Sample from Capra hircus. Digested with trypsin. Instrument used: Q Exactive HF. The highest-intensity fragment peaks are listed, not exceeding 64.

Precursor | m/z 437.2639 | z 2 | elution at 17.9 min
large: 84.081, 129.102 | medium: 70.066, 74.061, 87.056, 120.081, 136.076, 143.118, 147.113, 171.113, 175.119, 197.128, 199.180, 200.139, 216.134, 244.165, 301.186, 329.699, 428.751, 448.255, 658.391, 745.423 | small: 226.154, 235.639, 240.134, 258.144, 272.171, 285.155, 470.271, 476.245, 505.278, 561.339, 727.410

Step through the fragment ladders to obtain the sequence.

Converting the precursor at m/z 437.2639 (2+) to neutral mass gives 872.513 Da.

Series: y; read from: C-terminus; start: water plus a proton (19.018):
y1 147.113: +128.095 = K
y2 244.165: +97.052 = P
y3 301.186: +57.021 = G
y4 448.255: +147.069 = F
y5 561.339: +113.084 = L/I
y6 658.391: +97.052 = P
y7 745.423: +87.032 = S
From the last y ion to the whole peptide (MH+): 128.10 = K

The b ions, taken from the N-terminus, build up from a proton (1.007):
b2 216.134: +215.127 = a gap, perhaps K + S
b 727.410: +511.276 = residues left unassigned
Delta mass, final b ion to full peptide (MH+ minus water): 128.10 = K

The peptide that matches is KSPIFGPK, with a calculated mass of 872.512 Da. Note that the steps do not separate L from I.

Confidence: high
Interpreted peaks: y1 at 147.11, y2 at 244.17, y3 at 301.19, y4 at 448.26, y5 at 561.34, y6 at 658.39, y6++ at 329.70, y7 at 745.42, b2 at 216.13, b7 at 727.41, y1-H2O at 129.10, y2-H2O at 226.15, precursor-NH3++ at 428.75, imm(P) at 70.07, imm(K-NH3) at 84.08, imm(F) at 120.08